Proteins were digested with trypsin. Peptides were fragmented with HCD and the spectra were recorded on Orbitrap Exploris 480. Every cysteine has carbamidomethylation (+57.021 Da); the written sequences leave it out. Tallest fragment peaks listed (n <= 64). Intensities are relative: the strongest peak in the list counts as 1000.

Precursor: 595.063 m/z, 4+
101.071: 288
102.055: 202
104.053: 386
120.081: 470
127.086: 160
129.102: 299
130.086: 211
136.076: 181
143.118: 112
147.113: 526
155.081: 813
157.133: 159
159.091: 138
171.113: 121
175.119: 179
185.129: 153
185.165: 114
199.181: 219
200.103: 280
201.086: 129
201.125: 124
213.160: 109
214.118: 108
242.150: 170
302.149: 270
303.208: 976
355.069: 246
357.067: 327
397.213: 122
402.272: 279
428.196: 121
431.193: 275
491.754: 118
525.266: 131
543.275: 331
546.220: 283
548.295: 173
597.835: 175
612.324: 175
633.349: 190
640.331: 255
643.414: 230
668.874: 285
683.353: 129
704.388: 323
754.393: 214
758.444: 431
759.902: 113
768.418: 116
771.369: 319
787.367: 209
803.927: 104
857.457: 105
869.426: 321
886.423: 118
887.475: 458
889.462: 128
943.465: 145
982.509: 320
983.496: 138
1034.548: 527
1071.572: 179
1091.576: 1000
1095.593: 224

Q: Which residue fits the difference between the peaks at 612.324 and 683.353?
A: The step is 71.029; alanine (A) has residue mass 71.037 and matches it.

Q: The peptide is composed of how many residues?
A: 23 residues long.

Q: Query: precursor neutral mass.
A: In daltons, 2376.223, from (m/z − 1.00728) × 4.

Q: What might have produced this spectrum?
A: QTLAEPMAQAAAVILDAAHGDKR
Confidence in the match: 0.99

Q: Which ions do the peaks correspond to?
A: 175.119 y1 | 303.208 y2 | 159.091 y4^3 | 612.324 y5 | 683.353 y6 | 754.393 y7 | 869.426 y8 | 982.509 y9 | 491.754 y9^2 | 1095.593 y10 | 548.295 y10^2 | 597.835 y11^2 | 633.349 y12^2 | 668.874 y13^2 | 704.388 y14^2 | 768.418 y15^2 | 803.927 y16^2 | 543.275 b5 | 640.331 b6 | 771.369 b7 | 759.902 y15-17^2 | 397.213 b4-17 | 525.266 b5-18 | 943.465 b19-17^2 | 101.071 a1 | 214.118 int(AAA) | 242.150 int(AAV) | 428.196 int(PMAQ) | 102.055 E immonium | 104.053 M immonium